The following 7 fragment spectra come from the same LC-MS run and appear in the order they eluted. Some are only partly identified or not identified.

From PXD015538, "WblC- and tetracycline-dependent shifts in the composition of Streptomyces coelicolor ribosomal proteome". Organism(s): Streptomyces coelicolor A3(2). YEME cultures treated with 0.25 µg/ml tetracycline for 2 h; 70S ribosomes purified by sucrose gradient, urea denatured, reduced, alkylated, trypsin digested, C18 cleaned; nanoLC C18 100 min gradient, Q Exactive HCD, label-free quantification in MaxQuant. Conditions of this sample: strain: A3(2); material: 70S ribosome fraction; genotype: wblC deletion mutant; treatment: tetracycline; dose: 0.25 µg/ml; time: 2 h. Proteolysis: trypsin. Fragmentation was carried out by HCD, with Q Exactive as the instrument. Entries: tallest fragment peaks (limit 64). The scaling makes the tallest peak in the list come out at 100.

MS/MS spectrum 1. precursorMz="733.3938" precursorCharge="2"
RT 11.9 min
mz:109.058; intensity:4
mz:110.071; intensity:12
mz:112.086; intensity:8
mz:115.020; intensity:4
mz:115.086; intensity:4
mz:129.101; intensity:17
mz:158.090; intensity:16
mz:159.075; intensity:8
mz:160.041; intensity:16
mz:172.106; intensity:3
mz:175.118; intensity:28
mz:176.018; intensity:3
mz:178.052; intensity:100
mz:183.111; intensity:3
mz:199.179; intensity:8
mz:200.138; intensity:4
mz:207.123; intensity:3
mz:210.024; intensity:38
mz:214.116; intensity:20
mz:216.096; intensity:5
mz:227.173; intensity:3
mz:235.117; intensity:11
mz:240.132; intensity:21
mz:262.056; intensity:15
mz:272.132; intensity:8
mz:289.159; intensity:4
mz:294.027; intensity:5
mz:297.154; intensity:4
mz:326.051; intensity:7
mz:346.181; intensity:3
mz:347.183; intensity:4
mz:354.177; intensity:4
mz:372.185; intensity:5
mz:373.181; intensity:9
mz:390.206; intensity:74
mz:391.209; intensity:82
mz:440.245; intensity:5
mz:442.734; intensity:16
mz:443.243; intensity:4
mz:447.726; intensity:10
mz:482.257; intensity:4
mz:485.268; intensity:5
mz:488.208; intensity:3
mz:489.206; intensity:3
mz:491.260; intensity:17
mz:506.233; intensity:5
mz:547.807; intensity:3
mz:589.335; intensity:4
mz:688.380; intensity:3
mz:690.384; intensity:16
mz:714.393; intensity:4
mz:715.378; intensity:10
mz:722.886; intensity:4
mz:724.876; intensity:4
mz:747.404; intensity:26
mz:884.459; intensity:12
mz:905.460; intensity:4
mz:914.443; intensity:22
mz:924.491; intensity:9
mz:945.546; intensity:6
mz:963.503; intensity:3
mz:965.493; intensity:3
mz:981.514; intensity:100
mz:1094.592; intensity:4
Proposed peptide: GTVNLPHGTGK[Carbamidomethyl]TAR (prob. 70%); alternatively other (prob. 30%)
Annotated peaks: 110.071 = imm. H; 112.086 = imm. R-NH3; 158.090 = y1-NH3; 159.075 = b2; 175.118 = y1; 216.096 = int GTG; 240.132 = b3-H2O; 354.177 = b4-H2O; 372.185 = b4; 442.734 = y8²⁺; 482.257 = y9-H2O²⁺; 485.268 = b5; 491.260 = y9²⁺; 547.807 = y10²⁺; 589.335 = y5; 690.384 = y6; 724.876 = parent-NH3²⁺; 747.404 = y7; 884.459 = y8; 963.503 = y9-H2O; 981.514 = y9; 1094.592 = y10

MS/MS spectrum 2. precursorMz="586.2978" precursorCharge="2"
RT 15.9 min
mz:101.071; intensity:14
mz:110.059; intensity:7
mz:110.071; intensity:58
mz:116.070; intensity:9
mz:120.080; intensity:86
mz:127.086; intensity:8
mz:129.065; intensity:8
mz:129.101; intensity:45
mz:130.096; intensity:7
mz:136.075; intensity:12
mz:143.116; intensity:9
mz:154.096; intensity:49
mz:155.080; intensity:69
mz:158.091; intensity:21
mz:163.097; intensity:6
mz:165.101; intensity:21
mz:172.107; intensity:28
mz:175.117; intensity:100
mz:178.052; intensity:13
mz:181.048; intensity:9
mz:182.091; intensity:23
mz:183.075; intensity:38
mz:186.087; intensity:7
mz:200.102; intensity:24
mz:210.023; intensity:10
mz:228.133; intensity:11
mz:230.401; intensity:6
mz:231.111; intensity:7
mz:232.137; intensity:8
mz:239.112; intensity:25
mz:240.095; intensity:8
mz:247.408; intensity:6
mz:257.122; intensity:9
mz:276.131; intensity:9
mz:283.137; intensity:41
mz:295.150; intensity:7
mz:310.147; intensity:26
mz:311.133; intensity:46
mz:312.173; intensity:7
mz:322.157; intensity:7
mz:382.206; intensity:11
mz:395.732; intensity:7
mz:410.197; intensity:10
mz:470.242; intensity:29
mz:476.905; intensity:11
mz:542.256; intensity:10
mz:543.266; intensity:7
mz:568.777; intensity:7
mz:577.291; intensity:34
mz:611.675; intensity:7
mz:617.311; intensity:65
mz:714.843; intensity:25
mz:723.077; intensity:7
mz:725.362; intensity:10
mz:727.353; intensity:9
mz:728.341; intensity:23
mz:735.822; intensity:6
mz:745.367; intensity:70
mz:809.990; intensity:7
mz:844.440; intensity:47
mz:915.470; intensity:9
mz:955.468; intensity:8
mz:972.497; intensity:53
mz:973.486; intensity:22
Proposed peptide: QAGAVQFGTHR (prob. 99%)
Precursor mass error: -7.1 ppm | Protein match: Large ribosomal subunit protein bL27 (rpmA, Q9L1I1)
Annotated peaks: 101.071 = a1; 110.071 = imm. H; 120.080 = imm. F; 129.065 = int AG; 158.091 = y1-NH3; 172.107 = a2; 175.117 = y1; 182.091 = b2-H2O; 183.075 = b2-NH3; 200.102 = b2; 228.133 = int VQ; 239.112 = b3-H2O; 240.095 = b3-NH3; 257.122 = b3; 276.131 = int QF; 295.150 = y2-NH3; 310.147 = b4-H2O; 311.133 = b4-NH3; 312.173 = y2; 410.197 = b5-NH3; 470.242 = y4; 577.291 = parent-H2O²⁺; 617.311 = y5; 727.353 = y6-H2O; 728.341 = y6-NH3; 745.367 = y6; 844.440 = y7; 915.470 = y8; 955.468 = y9-NH3; 972.497 = y9

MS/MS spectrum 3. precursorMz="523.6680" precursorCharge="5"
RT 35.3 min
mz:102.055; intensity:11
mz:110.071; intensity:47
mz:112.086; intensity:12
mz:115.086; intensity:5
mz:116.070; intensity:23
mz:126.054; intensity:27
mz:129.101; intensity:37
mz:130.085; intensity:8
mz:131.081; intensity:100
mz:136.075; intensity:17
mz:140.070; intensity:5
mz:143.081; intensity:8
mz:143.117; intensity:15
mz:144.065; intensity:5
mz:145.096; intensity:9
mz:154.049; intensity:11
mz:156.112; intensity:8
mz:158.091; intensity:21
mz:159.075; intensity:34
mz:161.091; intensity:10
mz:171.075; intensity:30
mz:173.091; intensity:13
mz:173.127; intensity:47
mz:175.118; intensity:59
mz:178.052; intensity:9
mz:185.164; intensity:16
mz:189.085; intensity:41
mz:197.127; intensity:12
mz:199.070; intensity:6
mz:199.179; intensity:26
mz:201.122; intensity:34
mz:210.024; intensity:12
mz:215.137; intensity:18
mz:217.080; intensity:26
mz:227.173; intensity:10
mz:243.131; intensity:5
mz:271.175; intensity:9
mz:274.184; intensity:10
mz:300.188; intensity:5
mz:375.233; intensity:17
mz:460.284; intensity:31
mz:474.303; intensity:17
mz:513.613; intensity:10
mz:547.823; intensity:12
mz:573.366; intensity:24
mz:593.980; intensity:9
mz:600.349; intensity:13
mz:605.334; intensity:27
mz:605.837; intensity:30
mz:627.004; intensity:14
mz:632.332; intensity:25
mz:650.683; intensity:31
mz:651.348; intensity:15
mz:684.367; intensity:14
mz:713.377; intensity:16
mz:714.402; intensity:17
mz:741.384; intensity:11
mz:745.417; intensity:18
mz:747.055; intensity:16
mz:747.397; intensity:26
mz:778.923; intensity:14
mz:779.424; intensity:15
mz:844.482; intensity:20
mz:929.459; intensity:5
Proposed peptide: SASETSTAVAVREDDREHVITALR at M+1 (prob. 99%)
Protein match: Exopolysaccharide phosphotransferase SCO2594 (SCO2594, Q9L1I2)
Annotated peaks: 102.055 = imm. E; 110.071 = imm. H; 112.086 = imm. R-NH3; 131.081 = a2; 158.091 = y1-NH3; 159.075 = b2; 175.118 = y1; 271.175 = y2-NH3; 460.284 = y4; 547.823 = y9²⁺; 573.366 = y5; 593.980 = y15³⁺; 605.334 = y10²⁺; 605.837 = y10²⁺ isotope; 627.004 = y16³⁺; 650.683 = y17³⁺; 684.367 = y18³⁺; 713.377 = y19³⁺; 747.055 = y20³⁺; 747.397 = y20³⁺ isotope

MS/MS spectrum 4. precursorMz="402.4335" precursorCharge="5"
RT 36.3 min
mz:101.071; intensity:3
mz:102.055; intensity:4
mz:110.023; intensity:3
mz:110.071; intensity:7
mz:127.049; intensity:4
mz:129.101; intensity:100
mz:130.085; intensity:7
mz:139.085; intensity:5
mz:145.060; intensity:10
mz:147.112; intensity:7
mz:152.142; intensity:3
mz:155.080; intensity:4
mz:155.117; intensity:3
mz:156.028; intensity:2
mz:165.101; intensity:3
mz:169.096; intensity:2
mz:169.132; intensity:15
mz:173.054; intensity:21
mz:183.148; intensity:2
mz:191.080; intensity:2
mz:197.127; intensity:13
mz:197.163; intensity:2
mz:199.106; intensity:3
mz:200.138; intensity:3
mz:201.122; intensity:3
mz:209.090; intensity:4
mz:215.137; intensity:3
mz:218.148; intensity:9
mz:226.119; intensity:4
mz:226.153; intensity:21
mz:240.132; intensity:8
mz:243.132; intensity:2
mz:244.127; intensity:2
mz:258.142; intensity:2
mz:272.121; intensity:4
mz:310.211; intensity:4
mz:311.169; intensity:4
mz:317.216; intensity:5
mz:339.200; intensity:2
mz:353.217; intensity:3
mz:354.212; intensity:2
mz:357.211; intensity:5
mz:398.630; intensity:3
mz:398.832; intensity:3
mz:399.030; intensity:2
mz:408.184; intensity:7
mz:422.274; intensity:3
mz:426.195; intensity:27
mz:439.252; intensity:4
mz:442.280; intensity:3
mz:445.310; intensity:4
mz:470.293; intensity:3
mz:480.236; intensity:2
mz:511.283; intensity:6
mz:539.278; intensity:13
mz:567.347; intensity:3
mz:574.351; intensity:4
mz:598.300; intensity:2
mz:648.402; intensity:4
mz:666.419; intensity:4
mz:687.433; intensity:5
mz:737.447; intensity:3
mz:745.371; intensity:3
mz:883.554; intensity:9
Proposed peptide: EAKDLVDGAPKPVLEKVAK at M+1 (prob. 90%)
Protein match: Large ribosomal subunit protein bL12 (rplL, P41102)
Annotated peaks: 102.055 = a1; 129.101 = y1-H2O; 130.085 = y1-NH3; 147.112 = y1; 200.138 = y2-H2O; 201.122 = y2-NH3; 218.148 = y2; 226.119 = int GAP; 272.121 = int VDG; 310.211 = int PVL; 311.169 = b3-H2O; 317.216 = y3; 354.212 = int GAPK; 357.211 = int KDL; 398.630 = parent-H2O⁵⁺; 398.832 = parent-H2O⁵⁺ isotope; 399.030 = parent-H2O⁵⁺ 2nd isotope; 422.274 = int PKPV; 426.195 = b4-H2O; 439.252 = int PVLE; 442.280 = y8²⁺; 445.310 = y4; 470.293 = int VLEK; 539.278 = b5-H2O; 567.347 = int PVLEK; 574.351 = y5; 687.433 = y6; 883.554 = y8

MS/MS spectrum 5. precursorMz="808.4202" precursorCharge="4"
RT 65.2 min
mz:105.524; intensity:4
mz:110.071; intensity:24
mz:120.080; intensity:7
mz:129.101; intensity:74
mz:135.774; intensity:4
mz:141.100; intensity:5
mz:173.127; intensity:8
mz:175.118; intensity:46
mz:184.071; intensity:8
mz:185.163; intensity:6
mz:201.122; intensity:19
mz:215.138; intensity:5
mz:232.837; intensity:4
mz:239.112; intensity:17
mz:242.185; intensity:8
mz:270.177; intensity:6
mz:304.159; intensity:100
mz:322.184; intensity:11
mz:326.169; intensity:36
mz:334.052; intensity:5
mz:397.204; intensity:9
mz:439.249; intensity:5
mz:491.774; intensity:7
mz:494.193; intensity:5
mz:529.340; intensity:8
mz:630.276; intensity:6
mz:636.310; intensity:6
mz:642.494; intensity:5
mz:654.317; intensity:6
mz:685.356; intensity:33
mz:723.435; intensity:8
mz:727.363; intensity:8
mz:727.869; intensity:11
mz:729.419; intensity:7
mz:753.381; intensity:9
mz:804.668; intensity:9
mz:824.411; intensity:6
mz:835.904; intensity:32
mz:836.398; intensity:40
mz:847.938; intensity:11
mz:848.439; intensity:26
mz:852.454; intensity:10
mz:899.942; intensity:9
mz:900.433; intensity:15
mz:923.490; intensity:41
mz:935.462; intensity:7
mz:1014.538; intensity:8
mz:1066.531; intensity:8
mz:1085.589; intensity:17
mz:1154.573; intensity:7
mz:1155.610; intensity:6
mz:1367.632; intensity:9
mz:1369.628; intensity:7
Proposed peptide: [Carbamidomethyl]-GSLTHTVVAPIDIAKGEDGVLNVTRPNDER (prob. 25%); alternatively GSLTH[Carbamidomethyl]TVVAPIDIAKGEDGVLNVTRPNDER (prob. 10%); alternatively other (prob. 65%)
Annotated peaks, assuming the first: 110.071 = imm. H; 173.127 = int SL-CO; 175.118 = y1; 184.071 = b2-H2O; 201.122 = int SL; 215.138 = int LT; 239.112 = int TH; 270.177 = int VVA; 304.159 = y2; 326.169 = int PID; 397.204 = int APID; 439.249 = int PIDI; 630.276 = y5; 636.310 = b6-H2O; 654.317 = b6; 685.356 = y12²⁺; 753.381 = b7; 835.904 = y15²⁺; 836.398 = y15²⁺ isotope; 852.454 = b8; 899.942 = y16²⁺; 923.490 = b9; 935.462 = y17²⁺; 1154.573 = y21²⁺

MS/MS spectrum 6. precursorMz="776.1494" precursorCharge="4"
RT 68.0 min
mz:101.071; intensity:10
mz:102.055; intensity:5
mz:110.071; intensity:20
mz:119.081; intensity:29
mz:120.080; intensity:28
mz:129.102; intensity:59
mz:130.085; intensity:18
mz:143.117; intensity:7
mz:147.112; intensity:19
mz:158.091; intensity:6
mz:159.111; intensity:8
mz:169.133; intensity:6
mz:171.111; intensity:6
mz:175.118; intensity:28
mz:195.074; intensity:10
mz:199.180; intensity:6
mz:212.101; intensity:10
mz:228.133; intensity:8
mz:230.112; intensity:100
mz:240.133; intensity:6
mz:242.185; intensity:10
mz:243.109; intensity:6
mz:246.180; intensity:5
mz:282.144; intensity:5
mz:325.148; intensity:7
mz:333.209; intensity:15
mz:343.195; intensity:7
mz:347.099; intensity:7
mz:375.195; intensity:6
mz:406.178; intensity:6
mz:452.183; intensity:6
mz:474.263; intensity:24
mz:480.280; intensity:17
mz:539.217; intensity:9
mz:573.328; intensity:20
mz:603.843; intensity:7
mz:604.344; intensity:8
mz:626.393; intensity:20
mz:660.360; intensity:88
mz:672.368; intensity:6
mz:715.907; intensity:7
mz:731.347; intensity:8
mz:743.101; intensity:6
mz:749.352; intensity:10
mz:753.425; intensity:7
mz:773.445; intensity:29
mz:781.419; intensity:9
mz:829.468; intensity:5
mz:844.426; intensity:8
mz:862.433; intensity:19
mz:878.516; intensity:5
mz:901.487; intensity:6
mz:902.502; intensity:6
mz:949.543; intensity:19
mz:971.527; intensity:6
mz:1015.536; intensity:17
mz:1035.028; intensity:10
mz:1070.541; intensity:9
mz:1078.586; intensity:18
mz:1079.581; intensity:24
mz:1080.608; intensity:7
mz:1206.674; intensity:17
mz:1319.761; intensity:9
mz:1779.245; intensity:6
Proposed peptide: EQGHSPLLVAC[Carbamidomethyl]DLQRPNAVNQLSVVAER at M+1 (prob. 90%)
Protein match: Signal recognition particle protein (ffh, O69874)
Annotated peaks: 101.071 = imm. Q; 102.055 = a1; 110.071 = imm. H; 143.117 = int VA-CO; 158.091 = y1-NH3; 171.111 = int VA; 175.118 = y1; 212.101 = int PN; 230.112 = a2; 347.099 = int AC[Carbamidomethyl]D; 375.195 = y3; 452.183 = b4; 474.263 = y4; 539.217 = b5; 573.328 = y5; 660.360 = y6; 731.347 = b7-H2O; 749.352 = b7; 773.445 = y7; 844.426 = b8-H2O; 862.433 = b8; 1015.536 = y9; 1035.028 = y18²⁺; 1070.541 = y19²⁺

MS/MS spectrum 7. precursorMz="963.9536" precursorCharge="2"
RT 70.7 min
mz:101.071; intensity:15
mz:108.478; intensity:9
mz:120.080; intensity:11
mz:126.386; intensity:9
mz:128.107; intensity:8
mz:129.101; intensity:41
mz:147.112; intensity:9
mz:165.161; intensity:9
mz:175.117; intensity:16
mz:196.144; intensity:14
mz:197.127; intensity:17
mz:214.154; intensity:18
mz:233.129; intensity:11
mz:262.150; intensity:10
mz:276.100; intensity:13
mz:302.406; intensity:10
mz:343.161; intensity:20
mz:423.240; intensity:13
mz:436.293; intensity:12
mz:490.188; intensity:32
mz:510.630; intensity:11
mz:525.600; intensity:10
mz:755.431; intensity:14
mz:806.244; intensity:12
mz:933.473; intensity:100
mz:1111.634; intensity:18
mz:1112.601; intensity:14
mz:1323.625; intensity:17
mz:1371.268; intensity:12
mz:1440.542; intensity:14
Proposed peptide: DVQM[Oxidation]IFQDPYSSLNPR at M+1 (prob. 85%); alternatively other (prob. 15%)
Protein match: Oligopeptide ABC transporter ATP-binding protein (SCO5480, O86575)
Annotated peaks: 101.071 = imm. Q; 120.080 = imm. F; 175.117 = y1; 343.161 = b3; 490.188 = b4; 933.473 = y8; 1323.625 = y11